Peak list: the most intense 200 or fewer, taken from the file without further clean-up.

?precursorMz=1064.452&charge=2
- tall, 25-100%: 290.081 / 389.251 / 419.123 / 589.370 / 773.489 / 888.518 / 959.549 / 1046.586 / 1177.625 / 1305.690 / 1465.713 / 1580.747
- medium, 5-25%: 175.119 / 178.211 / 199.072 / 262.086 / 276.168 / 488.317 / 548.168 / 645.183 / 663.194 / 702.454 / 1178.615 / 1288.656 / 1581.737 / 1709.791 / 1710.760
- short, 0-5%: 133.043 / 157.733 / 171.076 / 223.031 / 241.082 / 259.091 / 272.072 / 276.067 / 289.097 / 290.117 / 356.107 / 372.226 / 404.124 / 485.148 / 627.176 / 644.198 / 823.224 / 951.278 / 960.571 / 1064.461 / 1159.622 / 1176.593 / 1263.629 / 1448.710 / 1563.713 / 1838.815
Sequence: C(+57.02)EEEDC(+57.02)QMSADALTVLTR
Match probability: 99%
Modifications: carbamidomethylation on C1 and carbamidomethylation on C6 | Elemental formula: C83H138N24O35S3 | Backbone bonds with an ion: 16 of 17 | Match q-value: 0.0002 | Observed mass: 2126.889 Da | Residues the ladder does not order: C1-E2
Ion assignments: 133.043 [a1]; 175.119 [y1]; 241.082 [int EE-H2O]; 259.091 [int EE]; 262.086 [a2]; 272.072 [b2-H2O]; 276.067 [int DC(+57.02)]; 276.168 [y2]; 289.097 [int C(+57.02)Q]; 290.081 [b2]; 290.117 [int MSA]; 372.226 [y3-NH3]; 389.251 [y3]; 404.124 [int DC(+57.02)Q]; 419.123 [b3]; 488.317 [y4]; 548.168 [b4]; 589.370 [y5]; 645.183 [b5-H2O]; 663.194 [b5]; 702.454 [y6]; 773.489 [y7]; 823.224 [b6]; 888.518 [y8]; 951.278 [b7]; 959.549 [y9]; 1046.586 [y10]; 1064.461 [p++]; 1159.622 [y11-H2O]; 1177.625 [y11]; 1288.656 [y12-NH3]; 1305.690 [y12]; 1448.710 [y13-NH3]; 1465.713 [y13]; 1563.713 [y14-NH3]; 1580.747 [y14]; 1581.737 [y14 M+1]; 1709.791 [y15]; 1838.815 [y16]

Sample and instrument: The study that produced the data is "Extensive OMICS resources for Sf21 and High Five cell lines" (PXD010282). The study covers Spodoptera frugiperda and Trichoplusia ni. Sample details: strain: High Five; material: cells; extract: tryptic peptides, high pH reversed-phase prefractionated; method: MaxQuant Andromeda peak list, HCD FTMS. Protease: trypsin. Note that fragments of known charge are reported as if singly charged.